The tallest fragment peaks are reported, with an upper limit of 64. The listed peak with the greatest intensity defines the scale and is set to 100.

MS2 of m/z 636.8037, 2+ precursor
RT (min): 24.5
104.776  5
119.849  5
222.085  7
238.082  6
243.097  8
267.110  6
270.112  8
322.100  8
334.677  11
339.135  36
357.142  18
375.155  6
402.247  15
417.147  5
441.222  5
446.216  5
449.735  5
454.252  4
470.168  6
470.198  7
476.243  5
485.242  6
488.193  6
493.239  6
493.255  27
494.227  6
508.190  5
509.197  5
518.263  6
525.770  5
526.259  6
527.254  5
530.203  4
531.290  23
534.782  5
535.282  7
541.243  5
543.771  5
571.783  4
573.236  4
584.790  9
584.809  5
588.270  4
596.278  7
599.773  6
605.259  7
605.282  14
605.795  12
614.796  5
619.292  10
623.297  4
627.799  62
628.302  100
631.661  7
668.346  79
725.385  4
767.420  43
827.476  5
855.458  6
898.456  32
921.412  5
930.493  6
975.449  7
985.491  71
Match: [+57.0215]-ETSMVHELNR
P(correct): 80%
Lower-ranked matches: E[+57.0215]TSMVHELNR - 5%
These differ only in where the modification sits.
Protein match: Protein transport protein Sec61 subunit alpha isoform 1 (SEC61A1, P61619)
Species: Homo sapiens
Precursor neutral mass: 1271.593 Da
Annotated peaks, assuming the first: internal-HE = 267.110 | b2-H2O = 270.112 | y5^2 = 334.677 | b3-H2O = 357.142 | b3 = 375.155 | y3 = 402.247 | y7-NH3^2 = 441.222 | y7^2 = 449.735 | y8^2 = 493.255 | y4 = 531.290 | b9-NH3^2 = 541.243 | y9^2 = 543.771 | b5 = 605.259 | prec-H2O^2 = 627.799 | prec-NH3^2 = 628.302 | y5 = 668.346 | y6 = 767.420 | y7 = 898.456 | y8 = 985.491

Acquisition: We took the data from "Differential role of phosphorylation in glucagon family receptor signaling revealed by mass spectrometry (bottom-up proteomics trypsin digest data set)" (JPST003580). Sample source (organism): Homo sapiens. Sample conditions: strain: FreeStyle 293-F; material: cells; treatment: vehicle (DMSO); time: 10 min. Digestion: trypsin.